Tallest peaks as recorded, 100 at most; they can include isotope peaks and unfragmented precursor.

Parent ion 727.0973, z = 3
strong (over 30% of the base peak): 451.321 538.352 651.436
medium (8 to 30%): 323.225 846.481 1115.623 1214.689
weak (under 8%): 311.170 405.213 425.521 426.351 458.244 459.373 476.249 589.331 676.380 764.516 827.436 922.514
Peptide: GLFSAITRPTAVNSLISK(tmtpro)
Confidence: almost certain
Alternatives: -
Modified residues: a TMTpro tag on K18
Chemical formula: C92[13C]7H168N24[15N]2O28
Monoisotopic mass: 2178.2697 Da
Cleavages seen: 10 of 17
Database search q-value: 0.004
Species: Homo sapiens
Measured neutral mass: 2178.270 Da
Residues the ladder does not order: G1-S4, T7-R8, P9-A11, N13-S14
Labelled peaks:
451.32	y1 +K(tmtpro)
538.35	y2 +S
651.44	y3 +I
764.52	y4 +L
405.21	b4
476.25	b5 +A
589.33	b6 +I
846.48	b8 +TR
1115.62	b11 +PTA
1214.69	b12 +V
458.24	b5-H2O

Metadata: Source species: Homo sapiens. Peptides were produced with trypsin as the protease. Instrument = Q Exactive.